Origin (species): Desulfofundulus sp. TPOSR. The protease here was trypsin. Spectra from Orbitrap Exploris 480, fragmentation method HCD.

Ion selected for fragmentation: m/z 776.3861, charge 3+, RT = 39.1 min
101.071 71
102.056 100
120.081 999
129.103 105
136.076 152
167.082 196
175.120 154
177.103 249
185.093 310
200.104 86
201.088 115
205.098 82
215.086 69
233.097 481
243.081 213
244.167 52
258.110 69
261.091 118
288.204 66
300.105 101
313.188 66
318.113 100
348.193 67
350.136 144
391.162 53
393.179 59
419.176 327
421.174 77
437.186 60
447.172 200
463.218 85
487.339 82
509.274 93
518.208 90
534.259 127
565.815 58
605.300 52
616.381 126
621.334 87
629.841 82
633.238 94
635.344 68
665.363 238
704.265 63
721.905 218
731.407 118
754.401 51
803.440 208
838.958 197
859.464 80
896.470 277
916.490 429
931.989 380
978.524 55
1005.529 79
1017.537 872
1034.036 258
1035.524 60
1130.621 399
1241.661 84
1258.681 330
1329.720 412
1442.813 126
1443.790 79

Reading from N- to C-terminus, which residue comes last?
R, arginine.

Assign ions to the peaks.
[(175.120, "y1"), (288.204, "y2"), (487.339, "y4"), (616.381, "y5"), (731.407, "y6"), (859.464, "y7"), (916.490, "y8"), (1017.537, "y9"), (509.274, "y9++"), (1130.621, "y10"), (565.815, "y10++"), (1258.681, "y11"), (629.841, "y11++"), (1329.720, "y12"), (665.363, "y12++"), (1442.813, "y13"), (721.905, "y13++"), (803.440, "y14++"), (838.958, "y15++"), (896.470, "y16++"), (931.989, "y17++"), (1005.529, "y18++"), (1034.036, "y19++"), (261.091, "b2"), (318.113, "b3"), (1241.661, "y11-NH3"), (621.334, "y11-NH3++"), (243.081, "b2-H2O"), (300.105, "b3-H2O"), (447.172, "b4-H2O"), (518.208, "b5-H2O"), (633.238, "b6-H2O"), (102.056, "a1"), (233.097, "a2"), (177.103, "GF-CO internal"), (200.104, "AQ internal"), (201.088, "EA internal"), (205.098, "GF internal"), (258.110, "ADA internal"), (313.188, "LAQ internal"), (348.193, "AYL internal"), (350.136, "DAY internal"), (391.162, "GFAD internal"), (421.174, "ADAY internal"), (463.218, "DAYL internal"), (101.071, "immonium Q"), (120.081, "immonium F"), (136.076, "immonium Y")]

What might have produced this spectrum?
1. EMGFADAYLAQITGQDEAKIR (99%)

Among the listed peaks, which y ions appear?
y1, y2, y4, y5, y6, y7, y8, y9, y10, y11, y12, y13, y14, y15, y16, y17, y18 and y19.

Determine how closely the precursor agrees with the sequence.
Using the theoretical m/z of 776.3827, one obtains an error of +4.3 ppm.